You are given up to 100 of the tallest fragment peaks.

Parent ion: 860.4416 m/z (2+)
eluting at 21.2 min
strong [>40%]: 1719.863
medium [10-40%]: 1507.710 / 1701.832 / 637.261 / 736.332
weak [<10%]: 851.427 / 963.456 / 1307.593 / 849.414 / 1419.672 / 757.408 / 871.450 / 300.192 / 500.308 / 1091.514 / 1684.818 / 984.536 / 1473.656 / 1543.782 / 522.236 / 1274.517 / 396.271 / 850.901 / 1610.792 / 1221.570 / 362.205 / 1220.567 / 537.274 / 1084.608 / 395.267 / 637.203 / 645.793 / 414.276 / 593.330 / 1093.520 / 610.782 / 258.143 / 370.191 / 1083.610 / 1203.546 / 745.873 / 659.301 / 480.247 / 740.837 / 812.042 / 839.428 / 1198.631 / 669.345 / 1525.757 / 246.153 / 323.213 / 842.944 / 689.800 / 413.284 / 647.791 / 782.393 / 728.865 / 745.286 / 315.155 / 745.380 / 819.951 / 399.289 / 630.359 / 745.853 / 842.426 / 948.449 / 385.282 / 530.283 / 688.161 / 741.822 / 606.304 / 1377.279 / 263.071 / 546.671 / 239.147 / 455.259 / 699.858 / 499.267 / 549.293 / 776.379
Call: LVSLSEQNLVDC(cam)SQK (confidence 0.99)
Mods: carbamidomethylation on C12; Formula: C71H122N20O27S; Precursor mass error: +10.3 ppm; Intensity explained: 70%
Interpreted peaks: 258.143 -> y2-17 | 300.192 -> b3 | 362.205 -> y3 | 395.267 -> b4-18 | 455.259 -> internal-QNLV | 500.308 -> b5 | 522.236 -> y4 | 610.782 -> y10^2 | 637.261 -> y5 | 645.793 -> y11-17^2 | 736.332 -> y6 | 745.853 -> y13-17^2 | 757.408 -> b7 | 849.414 -> y7 | 851.427 -> p-18^2 | 871.450 -> b8 | 963.456 -> y8 | 984.536 -> b9 | 1083.610 -> b10 | 1084.608 -> b10 13C | 1091.514 -> y9 | 1198.631 -> b11 | 1203.546 -> y10-17 | 1220.567 -> y10 | 1221.570 -> y10 13C | 1307.593 -> y11 | 1507.710 -> y13 | 1719.863 -> p

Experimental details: The proteins were cleaved with trypsin. The data come from timsTOF Pro.